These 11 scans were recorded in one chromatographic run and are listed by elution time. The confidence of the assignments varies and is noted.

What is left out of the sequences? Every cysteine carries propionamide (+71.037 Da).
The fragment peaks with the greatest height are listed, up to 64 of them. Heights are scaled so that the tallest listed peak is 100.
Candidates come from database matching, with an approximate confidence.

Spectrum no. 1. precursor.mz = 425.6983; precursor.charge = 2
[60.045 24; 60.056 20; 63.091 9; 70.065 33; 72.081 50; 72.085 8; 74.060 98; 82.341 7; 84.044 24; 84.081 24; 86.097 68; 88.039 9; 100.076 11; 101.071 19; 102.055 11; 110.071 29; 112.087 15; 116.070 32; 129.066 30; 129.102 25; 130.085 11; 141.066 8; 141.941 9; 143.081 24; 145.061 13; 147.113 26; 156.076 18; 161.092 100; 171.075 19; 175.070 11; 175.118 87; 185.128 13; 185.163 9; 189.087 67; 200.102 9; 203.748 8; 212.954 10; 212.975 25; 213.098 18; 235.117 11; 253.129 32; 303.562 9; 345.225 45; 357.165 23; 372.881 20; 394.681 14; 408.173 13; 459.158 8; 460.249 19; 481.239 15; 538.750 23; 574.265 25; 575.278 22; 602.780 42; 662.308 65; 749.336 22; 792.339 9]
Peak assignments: y1 at 175.12; y3 at 345.23; y4 at 460.25; y5 at 575.28; y6 at 662.31; y7 at 749.34; b2 at 189.09; b2-H2O at 171.08; a1 at 74.06; a2 at 161.09; internal SS at 175.07; Imm-S at 60.05; Imm-L/I at 86.10; Imm-D at 88.04; Imm-R-NH3 at 112.09
Rank 1: TSSDDGIR
Estimated confidence: near certain
Modified residues: none | Calculated monoisotopic mass: 849.3828 Da | Precursor mass error: -0.9 ppm | Backbone bonds with an ion: 6 of 7 | From protein: Syntrophin beta 1 (SNTB1, F1MDV3)

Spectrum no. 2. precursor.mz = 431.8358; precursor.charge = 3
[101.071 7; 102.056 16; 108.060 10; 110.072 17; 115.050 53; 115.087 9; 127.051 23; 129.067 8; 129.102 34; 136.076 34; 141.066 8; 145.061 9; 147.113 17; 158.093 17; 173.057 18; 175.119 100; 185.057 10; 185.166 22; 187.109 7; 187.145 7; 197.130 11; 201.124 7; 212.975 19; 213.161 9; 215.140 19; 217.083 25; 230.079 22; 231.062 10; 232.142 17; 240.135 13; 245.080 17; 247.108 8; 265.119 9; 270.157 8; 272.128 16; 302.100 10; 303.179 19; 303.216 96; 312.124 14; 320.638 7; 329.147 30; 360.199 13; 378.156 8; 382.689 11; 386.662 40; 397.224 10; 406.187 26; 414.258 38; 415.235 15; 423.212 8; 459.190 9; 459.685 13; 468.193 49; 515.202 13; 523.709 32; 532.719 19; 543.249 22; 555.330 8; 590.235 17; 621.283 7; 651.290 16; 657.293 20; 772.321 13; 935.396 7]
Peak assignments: y1 at 175.12; y2 at 232.14; y3 at 406.19; y4 at 543.25; y4(2+) at 272.13; y5 at 657.29; y5(2+) at 329.15; y6 at 772.32; y6(2+) at 386.66; y7 at 935.40; y7(2+) at 468.19; y8(2+) at 532.72; y9(2+) at 590.24; b2 at 115.05; b3 at 230.08; y1-NH3 at 158.09; y2-NH3(2+) at 108.06; y5-NH3(2+) at 320.64; y6-NH3(2+) at 378.16; y7-H2O(2+) at 459.19; y7-NH3(2+) at 459.69; y8-H2O(2+) at 523.71; internal GD-CO at 145.06; internal GD at 173.06; internal DE-CO at 217.08; internal DE at 245.08; internal GDE at 302.10; Imm-E at 102.06; Imm-H at 110.07; Imm-Y at 136.08
Rank 1: GGDEYDNHCGR
Estimated confidence: near certain
Modified residues: only the fixed ones | Calculated monoisotopic mass: 1292.4840 Da | Precursor mass error: +1.2 ppm | Backbone bonds with an ion: 9 of 10 | From protein: Cation-dependent mannose-6-phosphate receptor (M6PR, P11456)

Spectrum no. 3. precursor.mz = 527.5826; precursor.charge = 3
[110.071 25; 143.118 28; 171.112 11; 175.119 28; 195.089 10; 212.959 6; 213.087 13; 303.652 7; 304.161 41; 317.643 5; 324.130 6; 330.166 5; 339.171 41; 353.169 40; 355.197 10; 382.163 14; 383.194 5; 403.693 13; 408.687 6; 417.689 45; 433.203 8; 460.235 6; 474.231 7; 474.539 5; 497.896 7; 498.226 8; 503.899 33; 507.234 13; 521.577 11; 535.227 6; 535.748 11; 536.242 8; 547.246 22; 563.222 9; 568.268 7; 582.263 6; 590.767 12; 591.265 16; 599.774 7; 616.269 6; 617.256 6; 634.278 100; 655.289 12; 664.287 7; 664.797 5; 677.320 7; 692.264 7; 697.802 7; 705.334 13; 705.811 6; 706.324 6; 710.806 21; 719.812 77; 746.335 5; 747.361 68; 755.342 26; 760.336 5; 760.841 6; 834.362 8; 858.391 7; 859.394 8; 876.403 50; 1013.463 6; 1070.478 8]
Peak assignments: y1 at 175.12; y4 at 547.25; y5 at 634.28; y5(2+) at 317.64; y6 at 747.36; y5-H2O at 616.27; y5-NH3 at 617.26; y9-H2O(2+) at 568.27; b7-H2O(2+) at 408.69; precursor-H2O(3+) at 521.58; internal LSE at 330.17
Rank 1: LQGEM[Oxidation]MKLSEENR
Estimated confidence: toss-up
Next best: LQGEMM[Oxidation]KLSEENR, toss-up
The doubt is over which residue is modified.
From protein: Vesicle-associated membrane protein-associated protein A (VAPA, Q0VCY1)

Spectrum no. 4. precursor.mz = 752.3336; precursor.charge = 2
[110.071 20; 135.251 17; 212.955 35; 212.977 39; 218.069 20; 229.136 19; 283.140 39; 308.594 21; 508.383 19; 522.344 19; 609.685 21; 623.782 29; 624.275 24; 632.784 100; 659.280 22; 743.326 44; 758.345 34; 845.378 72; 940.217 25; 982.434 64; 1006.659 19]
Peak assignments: y6 at 758.35; y7 at 845.38; y8 at 982.43; y11(2+) at 632.78; b7 at 659.28; y11-H2O(2+) at 623.78; y11-NH3(2+) at 624.28; precursor-H2O(2+) at 743.33; internal PGQ at 283.14; Imm-H at 110.07
Rank 1: [Gln->pyro-Glu]-QGAPGQHSGFEYSR
Estimated confidence: very likely
Modified residues: cyclisation to pyroglutamate on the N-terminus | Calculated monoisotopic mass: 1502.6539 Da | Precursor mass error: -0.8 ppm | Backbone bonds with an ion: 4 of 13

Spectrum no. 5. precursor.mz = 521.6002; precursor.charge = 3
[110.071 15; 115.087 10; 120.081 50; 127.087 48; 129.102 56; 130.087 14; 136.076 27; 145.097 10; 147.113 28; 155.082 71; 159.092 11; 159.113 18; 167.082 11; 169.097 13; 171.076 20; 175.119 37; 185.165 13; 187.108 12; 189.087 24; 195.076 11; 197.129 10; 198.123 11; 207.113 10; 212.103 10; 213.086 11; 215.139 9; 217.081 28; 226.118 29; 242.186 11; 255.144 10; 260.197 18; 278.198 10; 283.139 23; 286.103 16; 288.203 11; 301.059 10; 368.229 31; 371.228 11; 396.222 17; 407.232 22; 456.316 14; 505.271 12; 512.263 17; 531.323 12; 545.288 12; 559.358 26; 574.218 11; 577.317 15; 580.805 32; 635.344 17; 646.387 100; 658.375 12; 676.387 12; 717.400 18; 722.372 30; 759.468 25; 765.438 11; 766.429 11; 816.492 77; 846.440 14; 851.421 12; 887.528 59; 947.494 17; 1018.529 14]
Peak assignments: y1 at 175.12; y4 at 531.32; y5 at 717.40; y6 at 846.44; y7 at 947.49; y8 at 1018.53; y9(2+) at 545.29; y10(2+) at 580.81; b2 at 217.08; y13-H2O(2+) at 722.37; b3-H2O at 286.10; a2 at 189.09; Imm-W at 159.09
Rank 1: TDSVAAATEWVKER
Estimated confidence: near certain
Modified residues: none | Calculated monoisotopic mass: 1561.7736 Da | Precursor mass error: +3.3 ppm | Backbone bonds with an ion: 9 of 13 | From protein: Retinol dehydrogenase 16 (all-trans) (RDH16, A0A3Q1N166)
Apparently also in the isolation window: GPAGLSSALLR [z=2] - b2 at 155.08; b3 at 226.12; b4 at 283.14; y2 at 288.20; b5 at 396.22; y5 at 559.36; y6 at 646.39; y7 at 759.47; y8 at 816.49; y9 at 887.53

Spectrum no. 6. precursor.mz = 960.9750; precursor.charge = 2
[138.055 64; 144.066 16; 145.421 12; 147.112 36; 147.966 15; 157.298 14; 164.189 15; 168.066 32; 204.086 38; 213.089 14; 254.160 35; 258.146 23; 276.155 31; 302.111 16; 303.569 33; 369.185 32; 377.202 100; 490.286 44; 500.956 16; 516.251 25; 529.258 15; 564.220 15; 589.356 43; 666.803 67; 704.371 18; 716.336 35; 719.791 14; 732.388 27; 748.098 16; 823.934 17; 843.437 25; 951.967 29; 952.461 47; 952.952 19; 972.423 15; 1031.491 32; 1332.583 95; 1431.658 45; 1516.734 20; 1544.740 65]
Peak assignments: y1 at 147.11; y2 at 276.16; y3 at 377.20; y4 at 490.29; y5 at 589.36; y6 at 704.37; b2 at 254.16; b3 at 369.19; b4 at 516.25; b9 at 1031.49; b11 at 1332.58; b11(2+) at 666.80; b12 at 1431.66; b12(2+) at 716.34; b13 at 1544.74; y2-H2O at 258.15; precursor-H2O(2+) at 951.97; precursor-NH3(2+) at 952.46; internal WD at 302.11
Rank 1: RPDFQTTGQWDVITEK
Estimated confidence: near certain
Modified residues: none | Calculated monoisotopic mass: 1919.9377 Da | Precursor mass error: -1.2 ppm | Backbone bonds with an ion: 10 of 15 | From protein: Flavin-containing monooxygenase 3 (FMO3, Q8HYJ9)

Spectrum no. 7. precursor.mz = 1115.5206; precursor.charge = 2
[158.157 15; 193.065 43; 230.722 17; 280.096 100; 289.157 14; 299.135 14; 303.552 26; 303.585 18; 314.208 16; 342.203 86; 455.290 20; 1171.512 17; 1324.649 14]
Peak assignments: y1 at 193.07; y2 at 280.10; b3 at 342.20; b4 at 455.29; a3 at 314.21; internal PNS at 299.14
Rank 1: LDIIPNSGGPGSSAGPNSTEVSC
Estimated confidence: toss-up

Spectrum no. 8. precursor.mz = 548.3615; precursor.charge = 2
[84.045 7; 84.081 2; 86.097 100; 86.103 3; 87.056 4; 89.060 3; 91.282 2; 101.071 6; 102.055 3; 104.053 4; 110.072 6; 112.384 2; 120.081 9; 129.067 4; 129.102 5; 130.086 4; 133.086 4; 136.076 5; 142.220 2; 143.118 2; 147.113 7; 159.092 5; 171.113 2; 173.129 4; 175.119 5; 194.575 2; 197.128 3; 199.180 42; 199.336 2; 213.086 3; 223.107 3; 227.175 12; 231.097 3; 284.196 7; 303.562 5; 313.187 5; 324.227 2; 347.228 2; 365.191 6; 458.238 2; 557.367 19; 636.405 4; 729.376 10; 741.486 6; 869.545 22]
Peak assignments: y1 at 147.11; y3 at 347.23; y5 at 557.37; y7 at 741.49; y9 at 869.55; b2 at 227.18; b3 at 284.20; b7 at 636.41; y1-H2O at 129.10; y1-NH3 at 130.09; a2 at 199.18; internal GA-CO at 101.07; internal GA at 129.07; internal LG-CO at 143.12; internal LG at 171.11; internal LGAA at 313.19; internal LPL at 324.23; Imm-K-NH3 at 84.08; Imm-L/I at 86.10
Rank 1: LLGAALPLLSK
Estimated confidence: near certain
Modified residues: none | Calculated monoisotopic mass: 1094.7063 Da | Precursor mass error: +1.9 ppm | Backbone bonds with an ion: 7 of 10 | From protein: MYB binding protein 1a (MYBBP1A, E1BKX3)

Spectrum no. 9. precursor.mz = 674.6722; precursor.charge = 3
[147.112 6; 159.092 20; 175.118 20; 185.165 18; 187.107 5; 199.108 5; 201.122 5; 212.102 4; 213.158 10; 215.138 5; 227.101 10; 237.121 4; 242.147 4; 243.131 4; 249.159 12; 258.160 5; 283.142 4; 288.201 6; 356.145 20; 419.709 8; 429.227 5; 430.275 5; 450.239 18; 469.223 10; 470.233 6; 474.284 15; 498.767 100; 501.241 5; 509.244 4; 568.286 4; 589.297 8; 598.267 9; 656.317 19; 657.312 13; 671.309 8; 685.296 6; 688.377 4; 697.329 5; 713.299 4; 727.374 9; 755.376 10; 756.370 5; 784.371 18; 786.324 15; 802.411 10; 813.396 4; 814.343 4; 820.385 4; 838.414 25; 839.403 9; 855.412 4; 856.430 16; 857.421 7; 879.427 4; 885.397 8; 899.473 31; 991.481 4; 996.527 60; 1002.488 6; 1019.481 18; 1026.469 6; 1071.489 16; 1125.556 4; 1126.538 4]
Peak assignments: y1 at 175.12; y2 at 288.20; y3 at 474.28; y5 at 688.38; y6 at 802.41; y7 at 899.47; y7(2+) at 450.24; y8 at 996.53; y8(2+) at 498.77; y9 at 1125.56; b2 at 213.16; b4 at 429.23; b7 at 784.37; a2 at 185.17; a7 at 756.37; internal PE-CO at 199.11; internal PN at 212.10; internal IT at 215.14; internal PE at 227.10; internal EL at 243.13; internal PEE at 356.15; internal PEELE at 598.27; Imm-W at 159.09
Rank 1: VITDPEELEPPNVDWLR
Estimated confidence: very likely
Modified residues: none | Calculated monoisotopic mass: 2021.0106 Da | Precursor mass error: -7.8 ppm | Backbone bonds with an ion: 11 of 16 | From protein: D-2-hydroxyglutarate dehydrogenase, mitochondrial (D2HGDH, Q1JPD3)

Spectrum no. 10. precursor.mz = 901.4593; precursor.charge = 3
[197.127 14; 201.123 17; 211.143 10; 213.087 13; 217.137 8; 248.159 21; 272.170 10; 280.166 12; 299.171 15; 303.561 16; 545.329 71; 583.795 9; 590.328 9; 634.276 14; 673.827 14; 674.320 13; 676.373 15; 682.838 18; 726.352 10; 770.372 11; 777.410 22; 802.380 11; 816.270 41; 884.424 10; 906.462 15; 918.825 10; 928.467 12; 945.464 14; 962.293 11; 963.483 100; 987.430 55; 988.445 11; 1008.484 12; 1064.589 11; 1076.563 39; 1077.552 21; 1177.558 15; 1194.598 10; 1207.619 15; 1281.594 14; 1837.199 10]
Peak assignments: y2 at 248.16; y5 at 545.33; y6 at 676.37; y7 at 777.41; y8 at 906.46; y9 at 963.48; y10 at 1076.56; y11 at 1207.62; b3 at 299.17; b9 at 1008.48; b11 at 1194.60; y9-H2O at 945.46; b11-NH3 at 1177.56; b13-H2O(2+) at 682.84; internal VT at 201.12
Rank 1: GLQVVEHACSVTSLMLGETMPSITK
Estimated confidence: very likely
Modified residues: only the fixed ones | Calculated monoisotopic mass: 2701.3489 Da | Precursor mass error: +2.7 ppm | Backbone bonds with an ion: 11 of 24 | From protein: Methylmalonate-semialdehyde/malonate-semialdehyde dehydrogenase [acylating], mitochondrial (ALDH6A1, F1N7K8)

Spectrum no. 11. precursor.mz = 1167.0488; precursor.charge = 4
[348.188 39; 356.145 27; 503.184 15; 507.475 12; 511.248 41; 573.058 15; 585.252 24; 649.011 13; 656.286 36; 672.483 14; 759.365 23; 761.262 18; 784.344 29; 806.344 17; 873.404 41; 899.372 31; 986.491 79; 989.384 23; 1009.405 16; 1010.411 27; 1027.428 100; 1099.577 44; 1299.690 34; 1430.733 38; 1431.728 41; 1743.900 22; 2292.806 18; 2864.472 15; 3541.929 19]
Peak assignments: y3 at 348.19; y4 at 511.25; y6 at 759.37; y7 at 873.40; y8 at 986.49; y9 at 1099.58; y11 at 1299.69; y12 at 1430.73; b3 at 356.15; b5 at 585.25; b6 at 656.29; b7 at 784.34; b8 at 899.37; b9 at 1027.43; b9-NH3 at 1010.41; internal PM[Oxidation]EEEE at 761.26; y12 M+1 at 1431.73
Rank 1: PEETQAQDQPM[Oxidation]EEEEVETFAFQAEIAQLMSLIINTFYSNK
Estimated confidence: very likely
Modified residues: oxidation on M11 | Calculated monoisotopic mass: 4664.1462 Da | Precursor mass error: +4.3 ppm | Backbone bonds with an ion: 14 of 39

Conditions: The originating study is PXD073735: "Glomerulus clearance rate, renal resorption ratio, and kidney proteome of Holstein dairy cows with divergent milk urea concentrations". The sample was prepared from Bos taurus. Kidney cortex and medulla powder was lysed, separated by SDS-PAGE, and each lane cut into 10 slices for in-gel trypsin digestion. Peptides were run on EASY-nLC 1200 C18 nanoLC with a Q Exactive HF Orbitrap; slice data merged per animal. Recorded for this sample: strain: German Holstein; material: kidney cortex and medulla; medium: total mixed ration, 15% crude protein. Digest: trypsin. The mass spectrometer used for acquisition was Q Exactive HF.